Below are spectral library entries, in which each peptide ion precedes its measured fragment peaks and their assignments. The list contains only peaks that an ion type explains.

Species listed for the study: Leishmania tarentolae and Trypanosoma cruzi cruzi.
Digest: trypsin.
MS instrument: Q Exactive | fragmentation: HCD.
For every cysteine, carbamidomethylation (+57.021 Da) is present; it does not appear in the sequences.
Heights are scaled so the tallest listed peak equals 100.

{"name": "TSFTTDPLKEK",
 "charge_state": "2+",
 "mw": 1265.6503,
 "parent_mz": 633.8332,
 "mass": [120.081,129.102,130.086,147.113,161.092,171.077,189.087,207.113,211.145,221.129,231.113,235.109,249.123,258.145,276.156,318.145,336.155,339.239,404.250,419.191,437.204,468.281,539.791,583.306,596.376,614.388,729.417,830.461,931.511,1078.577],
 "height": [100,28,6,8,33,6,32,10,4,11,3,4,12,8,8,20,7,11,10,4,4,6,6,4,4,53,10,24,34,17],
 "ann": ["imm(F)","y_1-H2O+","y_1-NH3+","y_1+","a_2+","b_2-H2O+","b_2+","int(SF-CO)","int(PL)","int(FT-CO)","int(FT-H2O)","int(SF)","int(FT)","y_2-H2O+","y_2+","b_3-H2O+","b_3+","int(PLK)","y_3+","b_4-H2O+","b_4+","int(PLKE)","y_9++","y_10++","y_5-H2O+","y_5+","y_6+","y_7+","y_8+","y_9+"]}
Confidence: 99%

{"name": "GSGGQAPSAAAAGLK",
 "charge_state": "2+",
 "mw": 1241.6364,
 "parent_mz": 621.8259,
 "mass": [101.072,115.051,129.066,129.102,145.061,147.113,184.072,186.088,241.094,243.108,259.104,317.218,327.167,330.142,369.153,370.137,387.163,388.256,440.189,441.177,458.202,459.292,469.241,530.330,688.400,785.453,856.491],
 "height": [9,6,4,5,5,8,8,9,5,16,8,7,4,5,6,9,5,7,8,5,7,6,4,6,6,100,33],
 "ann": ["imm(Q)","int(GG)","int(AG)","y_1-H2O+","b_2+","y_1+","b_3-H2O+","int(GQ)","b_4-H2O+","int(GGQ)","b_4+","y_3+","int(APSA)","int(SGGQ)","b_5-H2O+","b_5-NH3+","b_5+","y_4+","b_6-H2O+","b_6-NH3+","b_6+","y_5+","int(PSAAAA)","y_6+","y_8+","y_9+","y_10+"]}
Confidence: 99%